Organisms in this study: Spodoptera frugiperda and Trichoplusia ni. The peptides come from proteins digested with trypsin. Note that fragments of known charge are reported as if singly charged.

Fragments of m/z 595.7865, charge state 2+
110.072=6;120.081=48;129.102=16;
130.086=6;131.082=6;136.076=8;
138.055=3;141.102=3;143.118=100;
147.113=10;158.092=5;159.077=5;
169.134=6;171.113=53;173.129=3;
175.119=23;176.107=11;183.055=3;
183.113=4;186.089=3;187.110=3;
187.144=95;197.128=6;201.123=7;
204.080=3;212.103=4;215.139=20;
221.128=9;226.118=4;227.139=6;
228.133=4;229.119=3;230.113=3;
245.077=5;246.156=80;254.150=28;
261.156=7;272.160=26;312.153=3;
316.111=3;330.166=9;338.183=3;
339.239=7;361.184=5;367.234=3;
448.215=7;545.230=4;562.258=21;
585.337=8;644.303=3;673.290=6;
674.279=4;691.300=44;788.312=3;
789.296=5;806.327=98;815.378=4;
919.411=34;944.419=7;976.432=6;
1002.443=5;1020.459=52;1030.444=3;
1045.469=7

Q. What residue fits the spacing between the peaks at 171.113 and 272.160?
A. With a residue mass of 101.048, threonine (T) matches the gap of 101.047.

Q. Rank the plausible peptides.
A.
- AVTLDENSDAR 99%

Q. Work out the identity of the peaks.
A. 175.119 [y_1]; 246.156 [y_2]; 361.184 [y_3]; 448.215 [y_4]; 562.258 [y_5]; 691.300 [y_6]; 806.327 [y_7]; 919.411 [y_8]; 1020.459 [y_9]; 171.113 [b_2]; 272.160 [b_3]; 158.092 [y_1-17]; 545.230 [y_5-17]; 673.290 [y_6-18]; 674.279 [y_6-17]; 788.312 [y_7-18]; 789.296 [y_7-17]; 1002.443 [y_9-18]; 254.150 [b_3-18]; 367.234 [b_4-18]; 143.118 [a_2]; 173.129 [int. VT-28]; 183.113 [int. VT-18]; 187.144 [int. TL-28]; 197.128 [int. TL-18]; 201.123 [int. VT]; 215.139 [int. TL]; 229.119 [int. LD]; 245.077 [int. DE]; 312.153 [int. TLD-18]; 330.166 [int. TLD]

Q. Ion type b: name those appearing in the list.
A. b2 and b3.

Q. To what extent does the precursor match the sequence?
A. Expected m/z 595.7860; deviation +0.8 ppm.